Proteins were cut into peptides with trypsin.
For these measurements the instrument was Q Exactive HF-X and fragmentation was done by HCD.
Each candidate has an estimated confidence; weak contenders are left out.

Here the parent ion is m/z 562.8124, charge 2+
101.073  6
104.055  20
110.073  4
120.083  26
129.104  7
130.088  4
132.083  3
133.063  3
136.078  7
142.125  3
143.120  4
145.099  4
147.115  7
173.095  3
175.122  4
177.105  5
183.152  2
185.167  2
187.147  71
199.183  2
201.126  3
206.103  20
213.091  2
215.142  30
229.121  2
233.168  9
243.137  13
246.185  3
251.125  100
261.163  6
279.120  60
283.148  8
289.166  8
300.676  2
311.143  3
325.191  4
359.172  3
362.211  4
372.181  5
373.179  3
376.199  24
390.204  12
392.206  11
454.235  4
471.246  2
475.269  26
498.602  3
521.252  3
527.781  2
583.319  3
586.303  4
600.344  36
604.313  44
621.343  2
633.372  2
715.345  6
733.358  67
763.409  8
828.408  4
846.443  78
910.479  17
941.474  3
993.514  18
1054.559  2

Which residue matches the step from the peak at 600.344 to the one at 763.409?
The gap equals 163.065 and corresponds to tyrosine (Y), which has a residue mass of 163.063.

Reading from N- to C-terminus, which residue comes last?
Lysine, K.

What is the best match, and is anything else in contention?
1. TIFYPINEK 0.98

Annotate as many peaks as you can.
120.08 (imm. F); 129.10 (y1-18); 130.09 (y1-17); 136.08 (imm. Y); 147.12 (y1); 187.15 (a2); 215.14 (b2); 300.68 (y5(2+)); 325.19 (PIN internal); 362.21 (b3); 373.18 (y3-17); 390.20 (y3); 454.24 (PINE internal); 583.32 (y5-17); 600.34 (y5); 763.41 (y6); 910.48 (y7)

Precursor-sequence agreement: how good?
+16.8 ppm, based on a calculated m/z of 562.8030.

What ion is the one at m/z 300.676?
The peak at m/z 300.676 belongs to y5(2+), i.e. the last 5 residues (PINEK), charge 2+.

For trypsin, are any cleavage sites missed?
None present.

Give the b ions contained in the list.
b2 and b3.